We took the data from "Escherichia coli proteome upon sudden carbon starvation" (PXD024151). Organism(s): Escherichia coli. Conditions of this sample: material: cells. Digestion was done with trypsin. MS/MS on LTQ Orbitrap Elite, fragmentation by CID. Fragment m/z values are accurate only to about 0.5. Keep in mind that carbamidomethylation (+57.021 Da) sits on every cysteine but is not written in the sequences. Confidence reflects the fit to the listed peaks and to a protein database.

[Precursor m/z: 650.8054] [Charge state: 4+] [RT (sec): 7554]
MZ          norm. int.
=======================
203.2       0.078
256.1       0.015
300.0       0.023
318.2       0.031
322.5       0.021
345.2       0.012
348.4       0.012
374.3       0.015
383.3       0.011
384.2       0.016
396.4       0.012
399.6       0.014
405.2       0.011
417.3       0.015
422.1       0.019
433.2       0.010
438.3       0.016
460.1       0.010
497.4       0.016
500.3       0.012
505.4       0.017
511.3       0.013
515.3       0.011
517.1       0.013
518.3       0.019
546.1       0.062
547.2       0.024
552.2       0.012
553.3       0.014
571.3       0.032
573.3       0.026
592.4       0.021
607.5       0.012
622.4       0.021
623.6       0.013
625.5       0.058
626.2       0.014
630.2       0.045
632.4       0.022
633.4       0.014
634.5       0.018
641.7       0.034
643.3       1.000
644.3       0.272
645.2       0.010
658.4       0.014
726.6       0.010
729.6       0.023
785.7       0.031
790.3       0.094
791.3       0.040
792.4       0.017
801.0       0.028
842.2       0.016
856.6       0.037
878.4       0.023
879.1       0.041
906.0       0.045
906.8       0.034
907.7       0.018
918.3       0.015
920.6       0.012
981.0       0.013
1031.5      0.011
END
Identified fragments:
- 546.1: y5
- 643.3: y6 +P
- 790.3: y7 +M[Oxidation]
- 203.2: b2 +TT
- 318.2: b3 +D
- 856.6: b16 2+
- 906.0: b17 2+ +V
- 300.0: b3-H2O
- 644.3: y6 iso1
- 791.3: y7 iso1
Suggested sequence: TTDVTGTIELPEGVEMVM[Oxidation]PGDNIK plus a potassium ion in place of a proton (+37.956 Da), site not determined - 40%
Observed mass: 2599.192 Da